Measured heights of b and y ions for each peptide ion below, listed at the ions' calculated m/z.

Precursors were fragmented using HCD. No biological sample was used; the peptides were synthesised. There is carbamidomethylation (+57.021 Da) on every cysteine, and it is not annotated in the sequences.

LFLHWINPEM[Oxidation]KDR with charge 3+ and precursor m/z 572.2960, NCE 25
175.119 [0.159] [y1]
261.160 [0.570] [b2]
283.142 [0.142] [y4²⁺]
290.146 [0.043] [y2]
347.663 [0.008] [y5²⁺]
349.195 [0.012] [b5²⁺]
374.244 [0.063] [b3]
396.189 [0.778] [y6²⁺]
418.241 [0.087] [y3]
453.211 [0.201] [y7²⁺]
462.758 [0.152] [b7²⁺]
509.753 [0.206] [y8²⁺]
511.303 [0.179] [b4]
565.276 [0.383] [y4]
575.806 [0.064] [b9²⁺]
602.793 [0.632] [y9²⁺]
649.324 [0.013] [b10²⁺]
671.322 [1.000] [y10²⁺]
694.319 [0.065] [y5]
697.382 [0.159] [b5]
727.864 [0.815] [y11²⁺]
770.884 [0.114] [b12²⁺]
791.372 [0.347] [y6]
801.398 [0.236] [y12²⁺]
810.466 [0.174] [b6]
905.415 [0.096] [y7]
924.509 [0.356] [b7]
1018.499 [0.046] [y8]
1150.604 [0.028] [b9]
1204.578 [0.029] [y9]

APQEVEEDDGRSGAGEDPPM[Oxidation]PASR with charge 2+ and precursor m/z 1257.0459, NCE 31
175.119 [0.018] [y1]
426.198 [0.014] [b4]
430.241 [0.023] [y4]
525.267 [0.012] [b5]
654.309 [0.013] [b6]
674.329 [0.005] [y6]
750.847 [0.046] [y15²⁺]
771.382 [1.000] [y7]
808.360 [0.027] [y16²⁺]
886.409 [0.007] [y8]
898.379 [0.022] [b8]
930.395 [0.007] [y18²⁺]
1013.406 [0.045] [b9]
1044.450 [0.007] [y20²⁺]
1173.001 [0.009] [y22²⁺]
1500.686 [0.019] [y15]
1627.683 [0.018] [b16]
1742.710 [0.695] [b17]

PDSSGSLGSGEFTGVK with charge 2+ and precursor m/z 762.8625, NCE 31
147.113 [0.291] [y1]
213.087 [0.693] [b2]
246.181 [0.056] [y2]
300.119 [0.353] [b3]
303.203 [0.177] [y3]
387.151 [0.112] [b4]
404.250 [0.210] [y4]
444.173 [0.062] [b5]
531.205 [0.143] [b6]
551.319 [0.212] [y5]
644.289 [0.106] [b7]
680.361 [0.074] [y6]
737.383 [0.177] [y7]
824.415 [0.219] [y8]
881.436 [1.000] [y9]
994.520 [0.321] [y10]
1081.552 [0.248] [y11]
1138.574 [0.342] [y12]
1225.606 [0.208] [y13]
1312.638 [0.284] [y14]
1427.665 [0.191] [y15]

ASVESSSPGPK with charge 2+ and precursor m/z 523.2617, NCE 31
147.113 [0.073] [y1]
159.076 [0.204] [b2]
244.166 [0.037] [y2]
258.145 [0.059] [b3]
387.187 [0.086] [b4]
398.240 [0.179] [y4]
444.227 [0.157] [y9²⁺]
485.272 [0.093] [y5]
572.304 [0.211] [y6]
659.336 [0.899] [y7]
788.378 [1.000] [y8]
887.447 [0.220] [y9]

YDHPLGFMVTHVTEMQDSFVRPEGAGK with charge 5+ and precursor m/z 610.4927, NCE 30
147.113 [0.231] [y1]
204.134 [0.197] [y2]
275.171 [0.040] [y3]
332.193 [0.143] [y4]
357.698 [0.043] [y7²⁺]
407.233 [0.218] [y8²⁺]
416.156 [0.502] [b3]
480.767 [0.277] [y9²⁺]
524.283 [0.625] [y10²⁺]
558.288 [0.140] [y6]
581.796 [1.000] [y11²⁺]
626.293 [0.039] [b5]
629.972 [0.069] [y17³⁺]
645.826 [0.234] [y12²⁺]
649.803 [0.176] [b11²⁺]
663.655 [0.058] [y18³⁺]
683.315 [0.320] [b6]
696.677 [0.048] [y19³⁺]
699.337 [0.172] [b12²⁺]
711.346 [0.048] [y13²⁺]
714.389 [0.221] [y7]
740.358 [0.156] [y20³⁺]
749.861 [0.247] [b13²⁺]
808.388 [0.165] [y22³⁺]
813.458 [0.082] [y8]
814.382 [0.558] [b14²⁺]
826.391 [0.212] [y15²⁺]
830.383 [0.331] [b7]
875.925 [0.140] [y16²⁺]
944.455 [0.125] [y17²⁺]
1162.585 [0.109] [y11]

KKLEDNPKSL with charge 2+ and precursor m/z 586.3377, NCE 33
132.102 [0.172] [y1]
219.134 [0.392] [y2]
257.197 [0.293] [b2]
347.229 [0.095] [y3]
370.281 [0.131] [b3]
413.227 [0.087] [b7²⁺]
444.282 [0.296] [y4]
477.274 [1.000] [b8²⁺]
499.324 [0.096] [b4]
520.790 [0.764] [b9²⁺]
522.290 [0.300] [y9²⁺]
558.325 [0.197] [y5]
614.351 [0.323] [b5]
673.352 [0.092] [y6]
728.394 [0.625] [b6]
802.394 [0.132] [y7]
825.446 [0.222] [b7]
915.478 [0.604] [y8]
953.541 [0.274] [b8]
1043.573 [0.260] [y9]

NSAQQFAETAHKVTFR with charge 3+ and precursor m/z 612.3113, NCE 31
175.119 [0.127] [y1]
202.082 [0.682] [b2]
273.119 [0.304] [b3]
322.187 [0.030] [y2]
394.232 [0.138] [y6²⁺]
401.178 [0.032] [b4]
423.235 [0.185] [y3]
429.751 [0.023] [y7²⁺]
480.275 [0.221] [y8²⁺]
522.303 [0.231] [y4]
529.237 [0.026] [b5]
544.796 [0.177] [y9²⁺]
580.315 [0.548] [y10²⁺]
650.398 [0.242] [y5]
653.849 [1.000] [y11²⁺]
717.878 [0.640] [y12²⁺]
781.907 [0.435] [y13²⁺]
787.457 [0.299] [y6]
817.426 [0.712] [y14²⁺]
858.494 [0.157] [y7]
860.942 [0.122] [y15²⁺]
959.542 [0.170] [y8]
1088.585 [0.157] [y9]
1159.622 [0.230] [y10]
1306.690 [0.118] [y11]

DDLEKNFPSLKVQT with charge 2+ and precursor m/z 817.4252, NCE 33
120.066 [0.096] [y1]
231.061 [0.566] [b2]
248.124 [0.648] [y2]
344.145 [1.000] [b3]
347.193 [0.194] [y3]
473.188 [0.592] [b4]
475.287 [0.664] [y4]
480.227 [0.026] [b8²⁺]
523.743 [0.033] [b9²⁺]
580.285 [0.018] [b10²⁺]
581.335 [0.213] [y10²⁺]
588.372 [0.138] [y5]
601.283 [0.144] [b5]
645.856 [0.060] [y11²⁺]
675.404 [0.097] [y6]
693.867 [0.476] [b12²⁺]
702.398 [0.169] [y12²⁺]
715.326 [0.598] [b6]
757.896 [0.224] [b13²⁺]
759.912 [0.020] [y13²⁺]
772.456 [0.874] [y7]
862.394 [0.733] [b7]
919.525 [0.253] [y8]
959.447 [0.061] [b8]
1033.568 [0.219] [y9]
1046.479 [0.146] [b9]
1159.563 [0.332] [b10]
1161.663 [0.167] [y10]
1287.658 [0.098] [b11]
1290.705 [0.041] [y11]
1386.726 [0.029] [b12]